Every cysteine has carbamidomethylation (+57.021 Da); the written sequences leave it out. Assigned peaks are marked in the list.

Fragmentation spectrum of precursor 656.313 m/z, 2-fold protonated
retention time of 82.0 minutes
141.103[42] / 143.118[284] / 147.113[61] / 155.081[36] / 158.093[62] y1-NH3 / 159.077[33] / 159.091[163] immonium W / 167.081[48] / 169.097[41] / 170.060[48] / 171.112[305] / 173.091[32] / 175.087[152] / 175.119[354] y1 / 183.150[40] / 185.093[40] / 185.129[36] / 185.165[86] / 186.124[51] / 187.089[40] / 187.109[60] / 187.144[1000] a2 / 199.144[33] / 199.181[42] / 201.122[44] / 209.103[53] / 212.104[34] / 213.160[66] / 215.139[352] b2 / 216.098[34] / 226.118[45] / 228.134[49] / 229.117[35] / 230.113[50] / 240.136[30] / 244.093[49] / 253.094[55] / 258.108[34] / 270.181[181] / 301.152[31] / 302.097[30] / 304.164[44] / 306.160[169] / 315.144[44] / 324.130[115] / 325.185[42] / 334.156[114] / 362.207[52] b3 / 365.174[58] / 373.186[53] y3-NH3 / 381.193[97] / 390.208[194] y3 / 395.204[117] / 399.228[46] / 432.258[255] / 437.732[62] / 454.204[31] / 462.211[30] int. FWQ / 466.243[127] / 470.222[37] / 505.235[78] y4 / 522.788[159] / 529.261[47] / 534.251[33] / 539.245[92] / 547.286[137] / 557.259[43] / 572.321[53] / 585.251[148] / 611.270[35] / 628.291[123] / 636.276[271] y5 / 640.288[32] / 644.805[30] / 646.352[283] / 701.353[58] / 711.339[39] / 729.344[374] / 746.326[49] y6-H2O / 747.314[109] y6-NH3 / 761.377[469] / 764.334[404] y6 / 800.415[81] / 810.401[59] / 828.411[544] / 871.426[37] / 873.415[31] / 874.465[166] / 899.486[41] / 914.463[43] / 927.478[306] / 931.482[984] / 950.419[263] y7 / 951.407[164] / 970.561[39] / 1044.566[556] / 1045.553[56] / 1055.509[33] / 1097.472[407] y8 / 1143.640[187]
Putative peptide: TIFWQMDQSR
Match confidence: secure
Other candidates: n/a
PTMs: none
Share of listed intensity explained: 30%
Cleavages seen: 7 of 9
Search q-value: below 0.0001
Protein: Extracellular solute-binding, family 5 ABC-type transporter protein (Rmet_2496, Q1LKF3)
Position in protein: 282-291
Precursor neutral mass: 1310.611 Da

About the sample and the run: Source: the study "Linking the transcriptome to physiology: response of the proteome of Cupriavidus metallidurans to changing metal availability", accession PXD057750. The sample is from Cupriavidus metallidurans CH34. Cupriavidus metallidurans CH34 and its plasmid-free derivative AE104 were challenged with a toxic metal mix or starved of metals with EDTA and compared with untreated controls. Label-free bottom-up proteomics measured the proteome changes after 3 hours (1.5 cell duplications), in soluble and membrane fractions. Sample conditions: medium: Tris-buffered mineral salt medium with sodium gluconate. Protease for the digest: trypsin. Fragmentation by HCD; spectra measured on Orbitrap Exploris 480.